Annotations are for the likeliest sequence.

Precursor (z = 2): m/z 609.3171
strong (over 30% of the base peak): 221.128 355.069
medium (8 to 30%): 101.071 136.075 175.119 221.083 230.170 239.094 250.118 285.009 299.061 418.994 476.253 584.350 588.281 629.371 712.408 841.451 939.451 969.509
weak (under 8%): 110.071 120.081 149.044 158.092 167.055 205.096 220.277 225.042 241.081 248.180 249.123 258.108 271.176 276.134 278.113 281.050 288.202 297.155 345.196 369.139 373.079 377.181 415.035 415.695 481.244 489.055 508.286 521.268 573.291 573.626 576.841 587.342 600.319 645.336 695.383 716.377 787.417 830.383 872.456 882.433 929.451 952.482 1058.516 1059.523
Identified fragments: 175.119 y1 | 288.202 y2 | 584.350 y5 | 712.408 y6 | 841.451 y7 | 969.509 y8 | 249.123 b2 | 377.181 b3 | 158.092 y1-NH3 | 271.176 y2-NH3 | 695.383 y6-NH3 | 952.482 y8-NH3 | 476.253 y8-H2O²⁺ | 221.128 a2 | 297.155 int. QPA | 101.071 immonium Q | 120.081 immonium F
Putative peptide: TFQEQPAQLR, secure
Modified residues: none | Molecular formula: C53H84N16O17 | Calculated monoisotopic mass: 1216.6200 Da | Mass error: -0.3 ppm | Intensity explained: 30% | Bonds covered: 6 of 9 | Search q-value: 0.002 | Observed mass: 1216.620 Da | Residues whose order the peaks leave open: T1-F2, P6-Q8

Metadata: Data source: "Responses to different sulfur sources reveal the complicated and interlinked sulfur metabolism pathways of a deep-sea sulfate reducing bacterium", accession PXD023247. The sample under study is from Oceanidesulfovibrio marinus. Sample details: run type: fraction series; strain: CS1; material: cells. Proteins were proteolysed with trypsin. Which instrument and fragmentation? Q Exactive Plus and HCD.